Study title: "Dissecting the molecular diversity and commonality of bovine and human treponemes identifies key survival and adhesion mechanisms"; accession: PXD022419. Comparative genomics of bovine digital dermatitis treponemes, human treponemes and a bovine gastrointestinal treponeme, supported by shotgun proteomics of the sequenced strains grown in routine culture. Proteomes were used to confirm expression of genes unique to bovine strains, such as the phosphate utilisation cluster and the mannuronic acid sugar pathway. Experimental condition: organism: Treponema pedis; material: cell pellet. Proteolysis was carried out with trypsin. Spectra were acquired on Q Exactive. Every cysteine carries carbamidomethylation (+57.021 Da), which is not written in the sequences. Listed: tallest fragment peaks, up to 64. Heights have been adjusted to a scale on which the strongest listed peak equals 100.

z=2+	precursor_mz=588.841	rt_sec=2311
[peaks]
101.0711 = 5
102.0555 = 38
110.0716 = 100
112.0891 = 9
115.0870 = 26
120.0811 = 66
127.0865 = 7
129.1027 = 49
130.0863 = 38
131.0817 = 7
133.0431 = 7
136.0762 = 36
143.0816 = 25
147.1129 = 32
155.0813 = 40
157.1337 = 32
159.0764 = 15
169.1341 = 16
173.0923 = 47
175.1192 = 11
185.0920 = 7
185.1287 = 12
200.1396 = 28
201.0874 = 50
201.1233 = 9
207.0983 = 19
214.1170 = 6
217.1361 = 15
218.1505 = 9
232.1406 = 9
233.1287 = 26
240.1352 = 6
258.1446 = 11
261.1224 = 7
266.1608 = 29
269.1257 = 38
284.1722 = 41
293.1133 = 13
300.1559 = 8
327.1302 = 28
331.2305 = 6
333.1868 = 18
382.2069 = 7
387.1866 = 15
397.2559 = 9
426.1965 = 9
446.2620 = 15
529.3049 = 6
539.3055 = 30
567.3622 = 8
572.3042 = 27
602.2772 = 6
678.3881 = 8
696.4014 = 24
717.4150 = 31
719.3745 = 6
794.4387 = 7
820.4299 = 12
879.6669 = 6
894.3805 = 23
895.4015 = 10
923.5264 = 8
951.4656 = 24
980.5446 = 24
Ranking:
* VPGNIEGLIHK (99%)
Molecular formula: C53H89N15O15 | Monoisotopic mass: 1175.6663 Da | Intensity explained: 38% | Cleavages seen: 8 of 10 | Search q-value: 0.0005 | Order not shown by the fragments: N4-I5, G7-L8
Ions assigned: E immonium (102.0555) | H immonium (110.0716) | y1-H2O (129.1027) | y1-NH3 (130.0863) | y1 (147.1129) | a2 (169.1341) | y2-H2O (266.1608) | internal PGN (269.1257) | y2 (284.1722) | internal IEG (300.1559) | internal PGNI (382.2069) | y3 (397.2559) | y10^2+ (539.3055) | y5 (567.3622) | y6-H2O (678.3881) | y6 (696.4014) | y8 (923.5264) | y9 (980.5446)